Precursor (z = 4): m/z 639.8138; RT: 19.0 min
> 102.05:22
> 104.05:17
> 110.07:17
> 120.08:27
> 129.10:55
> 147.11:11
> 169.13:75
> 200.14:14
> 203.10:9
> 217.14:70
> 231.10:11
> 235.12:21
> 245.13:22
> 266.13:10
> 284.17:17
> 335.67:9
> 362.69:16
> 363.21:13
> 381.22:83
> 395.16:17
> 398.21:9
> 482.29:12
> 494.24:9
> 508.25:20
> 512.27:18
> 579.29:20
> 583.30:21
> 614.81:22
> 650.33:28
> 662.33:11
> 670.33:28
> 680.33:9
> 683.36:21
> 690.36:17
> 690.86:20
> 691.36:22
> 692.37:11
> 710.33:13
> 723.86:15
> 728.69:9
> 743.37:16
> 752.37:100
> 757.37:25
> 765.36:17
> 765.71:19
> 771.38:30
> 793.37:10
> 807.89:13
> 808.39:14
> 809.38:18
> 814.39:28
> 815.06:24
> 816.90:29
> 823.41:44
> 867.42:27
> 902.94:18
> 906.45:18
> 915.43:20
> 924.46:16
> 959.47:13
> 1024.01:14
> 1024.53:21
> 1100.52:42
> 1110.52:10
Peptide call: LMAGHELATEGFAKGQTGSSAMPHK, near certain, 99%
Mods: none; Elemental formula: C109H174N32O35S2; Error: +0.0 ppm; Bond coverage: 20 of 24; Protein match: Adenylosuccinate lyase (Amuc_1941, B2UNN8); Position in protein: 260-284; Neutral mass: 2555.226 Da; Order not fixed by the main ion series: A3-G4, H5-E6, E10-G11, G15-Q16
Annotation:
147.11 y1+
284.17 y2+
381.22 y3+
512.27 y4+
583.30 y5+
670.33 y6+
335.67 y6++
757.37 y7+
814.39 y8+
915.43 y9+
1100.52 y11+
614.81 y12++
650.33 y13++
723.86 y14++
816.90 y16++
867.42 y17++
902.94 y18++
959.47 y19++
728.69 y21+++
771.38 y23+++
815.06 y24+++
245.13 b2+
752.37 b7+
823.41 b8+
924.46 b9+
1110.52 b11+
129.10 y1-H2O+
363.21 y3-H2O+
743.37 y15-H2O++
807.89 y16-H2O++
906.45 b9-H2O+
217.14 a2+
200.14 internal AK
203.10 internal TE-CO
231.10 internal TE
235.12 internal PH
266.13 internal AGH
395.16 internal AGHE
102.05 Imm-E
104.05 Imm-M
110.07 Imm-H
120.08 Imm-F
808.39 y16-H2O++ M+1

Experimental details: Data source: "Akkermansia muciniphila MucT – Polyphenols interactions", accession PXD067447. The sample was taken from Akkermansia muciniphila ATCC BAA-835. Sample conditions: strain: MucT (ATCC BAA-835); material: cells; medium: basal medium; treatment: vehicle control; time: 21 h. The digestion used trypsin. Run on Orbitrap Exploris 480, fragmented with HCD.